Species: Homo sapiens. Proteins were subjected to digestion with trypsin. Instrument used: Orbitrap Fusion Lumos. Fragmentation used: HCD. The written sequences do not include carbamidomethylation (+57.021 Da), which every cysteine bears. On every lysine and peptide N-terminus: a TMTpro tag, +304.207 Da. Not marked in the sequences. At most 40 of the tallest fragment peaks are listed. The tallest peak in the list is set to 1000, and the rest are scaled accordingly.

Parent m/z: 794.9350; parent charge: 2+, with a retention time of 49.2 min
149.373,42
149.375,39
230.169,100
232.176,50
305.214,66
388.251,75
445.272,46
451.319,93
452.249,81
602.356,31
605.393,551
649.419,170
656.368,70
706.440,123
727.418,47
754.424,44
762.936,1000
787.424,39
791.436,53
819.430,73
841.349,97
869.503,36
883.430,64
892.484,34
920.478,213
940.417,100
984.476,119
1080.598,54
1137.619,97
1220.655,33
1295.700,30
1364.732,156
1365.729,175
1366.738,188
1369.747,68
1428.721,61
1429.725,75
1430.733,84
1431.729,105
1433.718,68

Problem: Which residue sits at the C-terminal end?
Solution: Residue: lysine (K).

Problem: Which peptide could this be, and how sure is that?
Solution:
#1 M[Oxidation]GPNYTPGK: 99%

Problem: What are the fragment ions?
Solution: 305.214 is whole tag | 445.272 is b2-CH4SO | 451.319 is y1 | 452.249 is b1 | 605.393 is y3 | 656.368 is b4-CH4SO | 706.440 is y4 | 762.936 is precursor-CH4SO(2+) | 819.430 is b5-CH4SO | 869.503 is y5 | 883.430 is b5 | 920.478 is b6-CH4SO | 984.476 is b6 | 1080.598 is y7 | 1137.619 is y8

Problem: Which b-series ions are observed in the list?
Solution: b1, b5 and b6.

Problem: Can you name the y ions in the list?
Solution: y1, y3, y4, y5, y7 and y8.

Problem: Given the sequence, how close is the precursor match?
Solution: Theory gives m/z 794.9361; the error is then -1.4 ppm.

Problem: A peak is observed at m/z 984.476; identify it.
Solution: The signal at m/z 984.476 corresponds to b6, namely the first 6 residues (MGPNYT), charge 1+.